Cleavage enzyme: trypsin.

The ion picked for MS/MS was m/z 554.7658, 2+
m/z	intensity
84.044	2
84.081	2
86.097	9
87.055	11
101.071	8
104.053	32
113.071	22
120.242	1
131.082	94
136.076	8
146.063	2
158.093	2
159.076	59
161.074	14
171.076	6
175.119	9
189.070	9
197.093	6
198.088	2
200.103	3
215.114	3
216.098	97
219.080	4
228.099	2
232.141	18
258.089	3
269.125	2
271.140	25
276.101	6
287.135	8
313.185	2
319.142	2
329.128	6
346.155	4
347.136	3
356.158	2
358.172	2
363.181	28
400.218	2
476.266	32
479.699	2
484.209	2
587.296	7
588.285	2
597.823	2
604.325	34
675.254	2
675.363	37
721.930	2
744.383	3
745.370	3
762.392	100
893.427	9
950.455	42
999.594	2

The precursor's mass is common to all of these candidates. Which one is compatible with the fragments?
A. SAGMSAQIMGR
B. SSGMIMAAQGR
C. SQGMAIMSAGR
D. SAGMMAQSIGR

Choice A, SAGMSAQIMGR.

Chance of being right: 99%
Fragment assignments: 84.044 is imm. Q-NH3 | 86.097 is imm. L/I | 101.071 is imm. Q | 104.053 is imm. M | 131.082 is a2+ | 158.093 is y1-NH3+ | 159.076 is b2+ | 161.074 is int(GM-CO) | 175.119 is y1+ | 189.070 is int(GM) | 198.088 is b3-H2O+ | 200.103 is int(AQ) | 215.114 is y2-NH3+ | 216.098 is b3+ | 219.080 is int(MS) | 232.141 is y2+ | 258.089 is int(GMS-H2O) | 269.125 is int(SAQ-H2O) | 276.101 is int(GMS) | 287.135 is int(SAQ) | 313.185 is int(AQI) | 319.142 is a4+ | 329.128 is b4-H2O+ | 346.155 is y3-NH3+ | 347.136 is b4+ | 363.181 is y3+ | 400.218 is int(SAQI) | 476.266 is y4+ | 587.296 is y5-NH3+ | 604.325 is y5+ | 675.363 is y6+ | 744.383 is y7-H2O+ | 745.370 is y7-NH3+ | 762.392 is y7+ | 893.427 is y8+ | 950.455 is y9+